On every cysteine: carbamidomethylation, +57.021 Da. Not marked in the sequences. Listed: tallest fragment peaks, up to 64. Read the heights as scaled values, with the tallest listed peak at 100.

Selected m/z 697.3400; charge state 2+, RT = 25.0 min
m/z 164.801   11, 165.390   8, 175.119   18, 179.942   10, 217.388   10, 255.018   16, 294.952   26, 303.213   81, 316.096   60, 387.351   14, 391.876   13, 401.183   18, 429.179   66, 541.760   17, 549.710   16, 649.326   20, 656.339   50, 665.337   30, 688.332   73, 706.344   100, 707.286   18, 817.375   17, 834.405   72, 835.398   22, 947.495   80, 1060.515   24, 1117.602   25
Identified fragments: 175.12 (y1+), 303.21 (y2+), 316.10 (b3-H2O+), 429.18 (b4-H2O+), 649.33 (y6+), 665.34 (prec-CH4SO++), 688.33 (b6+), 706.34 (y7+), 817.38 (y8-NH3+), 834.41 (y8+), 947.50 (y9+), 1117.60 (y11+)
Call: EM[Oxidation]GLLQGSSGDKR
Conf.: 0.99
Intensity explained: 70% | From protein: Cell surface glycoprotein MUC18 (MCAM, P43121) | Protein positions: 620-632 | Protein's organism: Homo sapiens | Observed mass: 1392.665 Da

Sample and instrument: The origin of the sample is Homo sapiens. Ion dissociation was performed by HCD.